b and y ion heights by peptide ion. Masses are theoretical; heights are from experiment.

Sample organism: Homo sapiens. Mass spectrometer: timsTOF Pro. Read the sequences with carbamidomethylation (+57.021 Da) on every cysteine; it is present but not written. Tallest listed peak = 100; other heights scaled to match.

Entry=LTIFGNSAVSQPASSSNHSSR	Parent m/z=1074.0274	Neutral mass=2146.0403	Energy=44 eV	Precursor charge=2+
|m/z|intensità|assegnazione|
|:---|:---|:---|
|328.223|60|b3|
|349.183|79|y3|
|486.242|72|y4|
|646.356|59|b6|
|687.317|81|y6|
|733.388|79|b7|
|774.349|62|y7|
|804.425|52|b8|
|861.381|91|y8|
|903.493|19|b9|
|932.418|19|y9|
|1029.471|100|y10|
|1118.584|34|b11|
|1157.529|41|y11|
|1244.561|41|y12|
$$$$

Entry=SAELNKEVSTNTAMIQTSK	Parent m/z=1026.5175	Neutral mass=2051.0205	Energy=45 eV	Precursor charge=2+
|m/z|intensità|assegnazione|
|:---|:---|:---|
|288.119|68|b3|
|335.193|87|y3|
|401.203|60|b4|
|463.251|73|y4|
|515.246|29|b5|
|576.335|37|y5|
|643.341|38|b6|
|707.376|42|y6|
|772.384|100|b7|
|778.413|37|y7|
|871.452|88|b8|
|879.460|32|y8|
|958.484|68|b9|
|993.503|56|y9|
|1059.532|42|b10|
|1094.551|60|y10|
|1173.575|50|b11|
|1181.583|71|y11|
|1274.622|15|b12|
|1345.659|92|b13|
|1409.694|13|y13|
|1589.784|26|b15|
$$$$

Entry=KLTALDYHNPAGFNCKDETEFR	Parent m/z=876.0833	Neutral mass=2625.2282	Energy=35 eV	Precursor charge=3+
|m/z|intensità|assegnazione|
|:---|:---|:---|
|322.187|26|y2|
|414.271|26|b4|
|471.756|46|b8++|
|527.355|41|b5|
|542.740|61|y8++|
|599.761|45|y9++|
|612.822|51|b11++|
|642.382|43|b6|
|681.320|23|y5|
|714.867|24|b13++|
|771.889|62|b14++|
|785.851|53|y13++|
|842.873|50|y14++|
|911.402|100|y15++|
|915.951|64|b16++|
|942.504|29|b8|
|992.934|61|y16++|
|1050.447|44|y17++|
|1056.547|37|b9|
|1106.990|44|y18++|
|1153.031|55|b20++|
|1193.032|12|y20++|
|1224.637|50|b11|
|1249.574|21|y21++|
$$$$

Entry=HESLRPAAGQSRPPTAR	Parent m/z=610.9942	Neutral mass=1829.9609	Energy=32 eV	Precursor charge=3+
|m/z|intensità|assegnazione|
|:---|:---|:---|
|267.109|26|b2|
|349.209|69|y6++|
|354.141|71|b3|
|444.257|46|y4|
|467.225|13|b4|
|485.265|27|y9++|
|541.309|100|y5|
|567.786|87|b11++|
|604.828|60|y12++|
|623.326|44|b5|
|645.837|33|b12++|
|697.410|27|y6|
|782.937|49|y15++|
|791.416|54|b7|
|828.932|12|b16++|
|847.458|26|y16++|
|919.474|51|b9|
|1208.649|42|y12|
$$$$

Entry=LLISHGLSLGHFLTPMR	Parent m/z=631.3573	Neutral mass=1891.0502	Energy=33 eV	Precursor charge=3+
|m/z|intensità|assegnazione|
|:---|:---|:---|
|227.175|25|b2|
|306.159|19|y2|
|340.259|30|b3|
|403.212|63|y3|
|427.292|24|b4|
|451.239|50|y7++|
|467.790|20|b9++|
|479.750|16|y8++|
|504.260|37|y4|
|536.292|29|y9++|
|564.350|5|b5|
|564.830|24|b11++|
|579.808|12|y10++|
|617.344|55|y5|
|621.372|15|b6|
|638.364|5|b12++|
|664.861|52|y12++|
|694.906|26|b13++|
|733.390|58|y13++|
|734.456|23|b7|
|745.430|5|b14++|
|764.412|100|y6|
|776.906|58|y14++|
|821.488|5|b8|
|833.448|50|y15++|
|859.477|26|b16++|
|889.990|22|y16++|
|901.471|18|y7|
|934.572|17|b9|
|958.493|30|y8|
|991.594|18|b10|
|1071.577|31|y9|
|1128.652|6|b11|
|1158.609|30|y10|
|1271.693|16|y11|
$$$$

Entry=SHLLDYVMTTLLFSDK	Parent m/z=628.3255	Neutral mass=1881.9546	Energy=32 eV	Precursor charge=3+
|m/z|intensità|assegnazione|
|:---|:---|:---|
|225.098|58|b2|
|262.140|48|y2|
|338.182|84|b3|
|349.172|22|y3|
|451.266|15|b4|
|496.240|97|y4|
|528.276|16|y9++|
|530.760|32|b9++|
|566.293|62|b5|
|581.284|14|b10++|
|609.324|100|y5|
|722.408|49|y6|
|729.357|87|b6|
|811.418|7|b14++|
|823.456|24|y7|
|828.425|57|b7|
|924.504|86|y8|
|959.466|7|b8|
|1055.544|28|y9|
|1154.613|27|y10|
$$$$

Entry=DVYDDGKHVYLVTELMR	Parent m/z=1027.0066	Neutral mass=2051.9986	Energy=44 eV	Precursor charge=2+
|m/z|intensità|assegnazione|
|:---|:---|:---|
|306.159|87|y2|
|419.243|53|y3|
|649.334|30|y5|
|665.241|55|b6|
|748.402|58|y6|
|793.336|50|b7|
|861.486|100|y7|
|1029.464|62|b9|
|1123.618|32|y9|
|1260.677|32|y10|
$$$$

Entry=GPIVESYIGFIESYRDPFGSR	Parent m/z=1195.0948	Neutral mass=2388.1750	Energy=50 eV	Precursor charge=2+
|m/z|intensità|assegnazione|
|:---|:---|:---|
|367.234|48|b4|
|496.277|18|b5|
|563.294|100|y5|
|583.309|30|b6|
|746.372|34|b7|
|1063.546|65|b10|
|1530.734|12|y13|
$$$$

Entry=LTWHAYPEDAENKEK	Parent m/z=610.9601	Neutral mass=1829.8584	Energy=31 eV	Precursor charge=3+
|m/z|intensità|assegnazione|
|:---|:---|:---|
|276.155|47|y2|
|359.690|44|y6++|
|404.250|58|y3|
|417.204|100|y7++|
|435.219|19|b7++|
|518.293|66|y4|
|530.251|42|y9++|
|538.277|38|b4|
|557.254|94|b9++|
|609.314|69|b5|
|611.783|43|y10++|
|647.302|47|y11++|
|647.336|56|y5|
|714.315|22|b12++|
|715.831|52|y12++|
|718.373|72|y6|
|772.378|59|b6|
|808.871|39|y13++|
|833.400|31|y7|
|842.884|36|b14++|
|859.394|64|y14++|
|962.443|47|y8|
|998.473|20|b8|
|1059.495|50|y9|
|1113.500|22|b9|
|1222.559|8|y10|
|1293.596|21|y11|
$$$$

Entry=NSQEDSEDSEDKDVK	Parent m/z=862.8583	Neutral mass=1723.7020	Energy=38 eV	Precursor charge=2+
|m/z|intensità|assegnazione|
|:---|:---|:---|
|246.181|80|y2|
|330.141|57|b3|
|361.208|87|y3|
|459.183|54|b4|
|489.303|63|y4|
|574.210|100|b5|
|604.330|24|y5|
|661.242|11|b6|
|820.405|29|y7|
|935.432|12|y8|
|1064.474|30|y9|
|1151.506|11|y10|
|1236.413|23|b11|
|1266.533|11|y11|
|1395.576|28|y12|
|1523.634|39|y13|
|1578.604|43|b14|
$$$$

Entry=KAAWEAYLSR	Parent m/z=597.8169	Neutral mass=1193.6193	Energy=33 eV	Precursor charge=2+
|m/z|intensità|assegnazione|
|:---|:---|:---|
|538.298|28|y4|
|586.298|30|b5|
|609.336|67|y5|
|738.378|100|y6|
|820.399|27|b7|
|924.457|66|y7|
|995.495|80|y8|
|1066.532|28|y9|
$$$$